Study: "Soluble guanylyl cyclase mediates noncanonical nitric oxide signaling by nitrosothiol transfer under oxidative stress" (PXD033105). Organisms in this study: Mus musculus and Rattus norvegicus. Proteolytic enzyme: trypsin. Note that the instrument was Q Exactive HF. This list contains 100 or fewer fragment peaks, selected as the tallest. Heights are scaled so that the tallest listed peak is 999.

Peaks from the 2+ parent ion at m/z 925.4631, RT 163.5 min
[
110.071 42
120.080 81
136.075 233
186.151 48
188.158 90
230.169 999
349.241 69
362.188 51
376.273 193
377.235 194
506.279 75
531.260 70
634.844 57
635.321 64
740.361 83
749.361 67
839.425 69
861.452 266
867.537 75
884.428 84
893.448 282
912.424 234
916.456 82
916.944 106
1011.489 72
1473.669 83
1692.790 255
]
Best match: [TMT6plex]-FEEGGYVVC[Methylthio]NTK[TMT6plex], confident
Modifications: a TMT 6/10/11-plex tag on the N-terminus, methylthio (MMTS) blocking on C9 and a TMT 6/10/11-plex tag on K12
Chemical formula: C76[13C]8H130N16[15N]2O24S2
Bond coverage: 8 of 11
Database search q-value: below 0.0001
Peaks accounted for: {"y1": 376.273, "y4": 740.361, "y5": 839.425, "y11": 1473.669, "b1": 377.235, "b2": 506.279, "b3": 635.321, "b5": 749.361, "b6": 912.424, "b7": 1011.489, "a1": 349.241, "a6": 884.428, "p-H2O++": 916.456, "p-NH3++": 916.944, "imm(F)": 120.080, "imm(Y)": 136.075, "whole tag": 230.169}